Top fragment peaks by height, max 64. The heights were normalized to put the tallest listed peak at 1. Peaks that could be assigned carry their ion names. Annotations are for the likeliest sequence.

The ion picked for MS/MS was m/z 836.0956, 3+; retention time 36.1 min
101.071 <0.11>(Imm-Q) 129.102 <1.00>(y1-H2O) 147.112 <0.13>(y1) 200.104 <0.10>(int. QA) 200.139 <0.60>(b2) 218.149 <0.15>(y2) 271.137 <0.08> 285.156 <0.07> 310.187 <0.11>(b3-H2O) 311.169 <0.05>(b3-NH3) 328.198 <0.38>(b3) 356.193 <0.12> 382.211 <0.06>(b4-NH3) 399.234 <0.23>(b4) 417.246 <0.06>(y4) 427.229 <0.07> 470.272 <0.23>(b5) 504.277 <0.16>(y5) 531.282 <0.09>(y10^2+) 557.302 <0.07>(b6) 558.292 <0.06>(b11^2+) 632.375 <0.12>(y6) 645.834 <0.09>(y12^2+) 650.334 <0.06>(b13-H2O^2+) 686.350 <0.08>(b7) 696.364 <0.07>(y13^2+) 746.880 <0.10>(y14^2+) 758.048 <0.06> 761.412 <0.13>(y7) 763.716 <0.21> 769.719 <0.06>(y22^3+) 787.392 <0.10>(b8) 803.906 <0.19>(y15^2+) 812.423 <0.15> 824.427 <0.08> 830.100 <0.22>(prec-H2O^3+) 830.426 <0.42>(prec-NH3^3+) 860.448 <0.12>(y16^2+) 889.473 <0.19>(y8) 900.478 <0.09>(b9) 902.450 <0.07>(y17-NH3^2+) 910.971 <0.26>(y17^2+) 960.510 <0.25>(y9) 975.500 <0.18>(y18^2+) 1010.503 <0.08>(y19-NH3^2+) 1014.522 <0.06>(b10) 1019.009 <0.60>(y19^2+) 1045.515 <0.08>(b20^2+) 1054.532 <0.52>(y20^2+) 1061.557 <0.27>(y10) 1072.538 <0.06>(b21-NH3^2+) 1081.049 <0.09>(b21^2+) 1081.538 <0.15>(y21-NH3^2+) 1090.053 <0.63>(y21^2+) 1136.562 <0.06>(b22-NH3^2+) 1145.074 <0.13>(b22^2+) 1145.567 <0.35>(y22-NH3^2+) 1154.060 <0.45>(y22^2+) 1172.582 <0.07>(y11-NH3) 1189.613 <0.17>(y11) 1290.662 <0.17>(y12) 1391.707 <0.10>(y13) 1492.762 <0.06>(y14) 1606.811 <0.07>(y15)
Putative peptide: AKQAASETLNTTTQTAQEKSAQAK
Chance of being right: 99%
Modified residues: none
Theoretical neutral mass: 2505.2671 Da
Matched intensity: 93%
Backbone bonds with an ion: 22 of 23
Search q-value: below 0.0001
Neutral mass: 2505.265 Da
Stretches of unproven order: A1-K2

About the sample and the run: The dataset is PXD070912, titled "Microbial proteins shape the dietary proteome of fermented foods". Sample conditions: material: tempeh; extract: SDS lysate, S-Trap tryptic peptides. Peptides were generated by digestion with trypsin. Spectra were acquired by HCD fragmentation; the instrument was Orbitrap Exploris 480.